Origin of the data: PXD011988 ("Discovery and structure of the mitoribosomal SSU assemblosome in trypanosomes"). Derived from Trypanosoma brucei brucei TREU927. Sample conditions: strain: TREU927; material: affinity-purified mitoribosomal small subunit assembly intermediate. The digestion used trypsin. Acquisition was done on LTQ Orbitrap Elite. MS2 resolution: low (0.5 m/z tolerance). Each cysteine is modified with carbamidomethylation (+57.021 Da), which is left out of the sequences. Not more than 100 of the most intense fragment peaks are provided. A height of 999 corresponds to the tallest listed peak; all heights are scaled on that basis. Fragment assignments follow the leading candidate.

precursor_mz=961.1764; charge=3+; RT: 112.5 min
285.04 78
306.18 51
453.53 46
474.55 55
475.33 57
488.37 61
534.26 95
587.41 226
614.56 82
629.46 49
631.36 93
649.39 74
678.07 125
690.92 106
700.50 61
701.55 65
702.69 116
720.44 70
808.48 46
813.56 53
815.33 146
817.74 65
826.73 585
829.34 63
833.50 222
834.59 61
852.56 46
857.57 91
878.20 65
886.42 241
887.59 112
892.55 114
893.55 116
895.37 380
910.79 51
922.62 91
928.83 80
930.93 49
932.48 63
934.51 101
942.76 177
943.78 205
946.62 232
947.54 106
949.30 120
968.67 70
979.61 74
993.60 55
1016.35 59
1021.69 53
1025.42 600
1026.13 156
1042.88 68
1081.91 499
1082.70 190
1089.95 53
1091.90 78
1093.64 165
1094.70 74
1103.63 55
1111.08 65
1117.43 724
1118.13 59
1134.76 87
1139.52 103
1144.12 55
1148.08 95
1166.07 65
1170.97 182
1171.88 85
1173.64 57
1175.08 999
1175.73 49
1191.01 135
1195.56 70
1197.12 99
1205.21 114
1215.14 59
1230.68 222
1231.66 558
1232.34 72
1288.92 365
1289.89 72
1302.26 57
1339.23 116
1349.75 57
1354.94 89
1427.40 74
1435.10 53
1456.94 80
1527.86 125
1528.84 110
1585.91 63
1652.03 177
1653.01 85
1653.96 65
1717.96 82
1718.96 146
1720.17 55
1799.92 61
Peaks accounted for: 587.41 [y_5] | 700.50 [y_6 +L] | 813.56 [y_7 +L] | 942.76 [y_8 +E] | 629.46 [y_11++ +SPM] | 1354.94 [y_12 +P] | 1652.03 [y_15 +PEA] | 826.73 [y_15++] | 895.37 [y_16++ +H] | 968.67 [y_17++ +F] | 1025.42 [y_18++ +L] | 1081.91 [y_19++ +L] | 1117.43 [y_20++ +A] | 1175.08 [y_21++ +D] | 1231.66 [y_22++ +L] | 1288.92 [y_23++ +D] | 1339.23 [y_24++ +T] | 893.55 [y_24+++] | 306.18 [b_3 +GFT] | 534.26 [b_5 +DL] | 649.39 [b_6 +D] | 720.44 [b_7 +A] | 833.50 [b_8 +L] | 946.62 [b_9 +L] | 1093.64 [b_10 +F] | 1230.68 [b_11 +H] | 1456.94 [b_13 +PE] | 1527.86 [b_14 +A] | 1148.08 [b_21++] | 631.36 [b_6-H2O] | 1026.13 [b_19-H2O++] | 678.07 [y_12++ or y_18-H2O+++] | 834.59 [b_8 M+1] | 947.54 [b_9 M+1] | 1094.70 [b_10 M+1] | 1528.84 [b_14 M+1] | 1653.01 [y_15 M+1]
Proposed peptide: GFTDLDALLFHPEAPSPMELLLSVLR
ID confidence: 99%
Molecular formula: C133H209N31O38S | Theoretical neutral mass: 2880.5096 Da | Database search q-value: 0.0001 | From protein: Uncharacterized protein (Tb07.27E10.570, Q57ZG1) | Residues whose order the peaks leave open: G1-F2, P12-E13, S16-M18, L22-R26